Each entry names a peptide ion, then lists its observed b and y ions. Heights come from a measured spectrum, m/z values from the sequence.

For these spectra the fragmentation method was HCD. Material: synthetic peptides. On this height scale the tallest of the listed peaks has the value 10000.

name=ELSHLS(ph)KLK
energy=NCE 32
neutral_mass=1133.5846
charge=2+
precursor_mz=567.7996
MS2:
{147.113, 10000} [y1],
{243.134, 2500} [b2],
{260.197, 2800} [y2],
{446.736, 2000} [y7^2],
{467.225, 1801} [b4],
{892.465, 1200} [y7]

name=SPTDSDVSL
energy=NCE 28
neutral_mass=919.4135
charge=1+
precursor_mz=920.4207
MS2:
{185.092, 1000} [b2],
{219.134, 300} [y2],
{286.140, 700} [b3],
{401.167, 3999} [b4],
{488.199, 1899} [b5],
{603.226, 10000} [b6],
{702.294, 6699} [b7],
{789.326, 1801} [b8],
{833.389, 500} [y8]

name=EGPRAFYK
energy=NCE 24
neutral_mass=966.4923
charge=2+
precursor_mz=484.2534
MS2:
{147.113, 4600} [y1],
{310.176, 2500} [y2],
{329.669, 200} [b6^2],
{391.221, 800} [y6^2],
{411.201, 200} [b7^2],
{419.732, 10000} [y7^2],
{440.225, 300} [b4],
{457.245, 400} [y3],
{511.262, 300} [b5],
{528.282, 400} [y4],
{658.331, 3701} [b6],
{781.436, 300} [y6],
{821.394, 7100} [b7]

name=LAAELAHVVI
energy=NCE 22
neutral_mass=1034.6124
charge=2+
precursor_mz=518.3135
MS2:
{132.102, 5000} [y1],
{185.128, 10000} [b2],
{231.170, 2000} [y2],
{256.166, 1899} [b3],
{330.239, 200} [y3],
{353.698, 600} [b7^2],
{385.208, 1600} [b4],
{403.232, 7500} [b8^2],
{426.253, 1300} [y8^2],
{452.766, 5898} [b9^2],
{461.771, 300} [y9^2],
{467.298, 700} [y4],
{498.292, 600} [b5],
{538.335, 1500} [y5],
{569.329, 200} [b6],
{651.419, 1400} [y6],
{706.388, 700} [b7],
{780.461, 1300} [y7],
{805.457, 4399} [b8],
{851.499, 5898} [y8],
{904.525, 3799} [b9],
{922.536, 1600} [y9]

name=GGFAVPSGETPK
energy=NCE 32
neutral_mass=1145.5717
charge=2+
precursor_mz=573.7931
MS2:
{147.113, 100} [y1],
{244.166, 700} [y2],
{262.119, 3301} [b3],
{333.156, 3899} [b4],
{345.213, 500} [y3],
{358.185, 700} [y7^2],
{432.224, 500} [b5],
{531.277, 300} [y5],
{618.309, 400} [y6],
{715.362, 10000} [y7],
{814.430, 1100} [y8],
{885.468, 600} [y9]

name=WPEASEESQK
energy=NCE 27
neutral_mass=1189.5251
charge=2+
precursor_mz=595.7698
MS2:
{147.113, 800} [y1],
{275.171, 300} [y2],
{284.139, 1200} [b2],
{362.203, 1200} [y3],
{413.182, 700} [b3],
{484.219, 400} [b4],
{491.246, 1100} [y4],
{502.730, 10000} [y9^2],
{620.289, 1200} [y5],
{700.294, 200} [b6],
{707.321, 2900} [y6],
{778.358, 4800} [y7],
{829.336, 300} [b7],
{907.400, 3799} [y8],
{916.368, 200} [b8],
{1004.453, 7998} [y9],
{1044.427, 200} [b9]

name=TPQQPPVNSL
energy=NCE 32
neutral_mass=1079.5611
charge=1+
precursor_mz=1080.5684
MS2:
{199.108, 100} [b2],
{327.166, 200} [b3],
{333.177, 100} [y3],
{455.225, 900} [b4],
{529.298, 500} [y5],
{552.278, 200} [b5],
{626.351, 10000} [y6],
{748.399, 300} [b7],
{949.474, 200} [b9]

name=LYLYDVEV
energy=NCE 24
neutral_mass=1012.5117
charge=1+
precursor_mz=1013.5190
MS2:
{247.129, 800} [y2],
{277.155, 3401} [b2],
{390.239, 4500} [b3],
{553.302, 1500} [b4],
{624.288, 2700} [y5],
{668.329, 6499} [b5],
{737.372, 1899} [y6],
{767.397, 10000} [b6],
{896.440, 6802} [b7]

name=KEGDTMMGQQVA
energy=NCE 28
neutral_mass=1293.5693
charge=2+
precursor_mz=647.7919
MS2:
{189.123, 4399} [y2],
{258.145, 400} [b2],
{317.182, 1200} [y3],
{397.165, 500} [b7^2],
{425.675, 1100} [b8^2],
{430.193, 1700} [b4],
{489.705, 4900} [b9^2],
{502.262, 300} [y5],
{531.241, 1200} [b5],
{553.734, 9102} [b10^2],
{603.268, 3201} [b11^2],
{633.302, 600} [y6],
{662.281, 5498} [b6],
{793.322, 10000} [b7],
{850.343, 2800} [b8],
{978.402, 6401} [b9],
{1106.460, 9302} [b10]

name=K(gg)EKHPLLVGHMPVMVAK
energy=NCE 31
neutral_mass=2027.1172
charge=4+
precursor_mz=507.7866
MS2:
{147.113, 1700} [y1],
{218.150, 1100} [y2],
{317.218, 800} [y3],
{319.174, 200} [b4^2],
{322.694, 4600} [y6^2],
{367.701, 200} [b5^2],
{372.188, 500} [b2],
{388.214, 700} [y7^2],
{418.575, 2200} [b10^3],
{448.259, 1700} [y4],
{456.743, 200} [y8^2],
{462.255, 300} [b11^3],
{464.602, 1899} [y13^3],
{480.785, 800} [b7^2],
{485.254, 500} [y9^2],
{494.606, 300} [b12^3],
{500.283, 400} [b3],
{510.288, 300} [y14^3],
{527.629, 900} [b13^3],
{530.319, 1000} [b8^2],
{534.788, 500} [y10^2],
{547.327, 900} [y5],
{558.830, 3701} [b9^2],
{571.309, 300} [b14^3],
{591.330, 1100} [y11^2],
{627.359, 5400} [b10^2],
{637.342, 900} [b4],
{644.380, 10000} [y6],
{647.872, 600} [y12^2],
{692.880, 1600} [b11^2],
{696.399, 1000} [y13^2],
{775.420, 1100} [y7],
{790.940, 1000} [b13^2],
{828.976, 200} [y15^2],
{847.478, 200} [b6],
{856.460, 600} [b14^2],
{969.501, 300} [y9],
{1059.631, 500} [b8],
{1116.652, 600} [b9]

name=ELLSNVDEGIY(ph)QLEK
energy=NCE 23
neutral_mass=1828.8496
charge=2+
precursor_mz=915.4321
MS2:
{147.113, 600} [y1],
{243.134, 2800} [b2],
{276.155, 700} [y2],
{356.218, 1300} [b3],
{389.239, 700} [y3],
{443.250, 800} [b4],
{517.298, 800} [y4],
{557.293, 400} [b5],
{656.361, 1700} [b6],
{737.827, 2200} [y12^2],
{760.328, 3601} [y5],
{771.388, 700} [b7],
{794.369, 4299} [y13^2],
{850.911, 200} [y14^2],
{900.431, 800} [b8],
{930.433, 4700} [y7],
{1059.476, 1801} [y8],
{1070.536, 300} [b10],
{1174.503, 10000} [y9],
{1273.571, 2600} [y10],
{1387.614, 2500} [y11],
{1474.646, 3501} [y12],
{1587.730, 600} [y13]

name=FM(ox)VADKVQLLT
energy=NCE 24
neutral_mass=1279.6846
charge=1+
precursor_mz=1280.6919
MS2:
{295.111, 200} [b2],
{394.180, 300} [b3],
{465.217, 400} [b4],
{580.244, 600} [b5],
{701.456, 700} [y6],
{708.339, 1400} [b6],
{807.407, 4099} [b7],
{816.483, 500} [y7],
{887.520, 300} [y8],
{935.466, 2500} [b8],
{986.588, 200} [y9],
{1048.550, 5698} [b9],
{1133.623, 500} [y10],
{1161.634, 10000} [b10]